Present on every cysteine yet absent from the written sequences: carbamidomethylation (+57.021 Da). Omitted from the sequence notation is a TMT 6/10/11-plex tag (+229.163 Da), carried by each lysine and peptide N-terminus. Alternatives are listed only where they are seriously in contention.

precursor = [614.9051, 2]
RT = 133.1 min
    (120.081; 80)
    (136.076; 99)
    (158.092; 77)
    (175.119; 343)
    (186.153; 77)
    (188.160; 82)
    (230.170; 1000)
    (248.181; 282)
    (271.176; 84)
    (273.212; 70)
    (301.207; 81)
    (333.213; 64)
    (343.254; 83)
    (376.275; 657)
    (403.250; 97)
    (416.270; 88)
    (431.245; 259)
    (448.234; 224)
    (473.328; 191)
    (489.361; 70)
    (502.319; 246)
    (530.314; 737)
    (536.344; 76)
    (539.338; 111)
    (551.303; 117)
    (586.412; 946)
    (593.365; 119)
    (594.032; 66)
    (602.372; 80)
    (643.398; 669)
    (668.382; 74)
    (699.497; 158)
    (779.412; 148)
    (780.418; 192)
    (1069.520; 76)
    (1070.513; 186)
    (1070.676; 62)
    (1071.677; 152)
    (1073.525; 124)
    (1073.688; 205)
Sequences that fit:
1) GGSVIPIK (almost certain)
PTMs: only the fixed ones | Molecular formula: C51[13C]8H103N11[15N]2O14 | Calculated monoisotopic mass: 1227.7957 Da | Error: -0.0 ppm | Intensity explained: 57% | Bonds covered: 5 of 7 | From protein: Neutral alpha-glucosidase C (GANC, Q8TET4) | Species: Homo sapiens | Observed mass: 1227.796 Da | Order not fixed by the main ion series: G1-S3
Peak annotations: 230.170 = tag ion, 376.275 = y(1), 403.250 = a(3), 431.245 = b(3), 489.361 = y(2), 502.319 = a(4), 530.314 = b(4), 586.412 = y(3), 643.398 = b(5), 699.497 = y(4)

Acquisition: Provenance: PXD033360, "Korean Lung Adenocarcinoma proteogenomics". The sample analysed here came from Homo sapiens. The sample: material: lung tissue; clinical group: never-smoker lung adenocarcinoma without EGFR or ALK alteration; extract: tryptic peptides, high-pH reversed-phase fraction, global proteome; fraction: 18. The proteins underwent trypsin digestion. Acquisition: HCD on Q Exactive.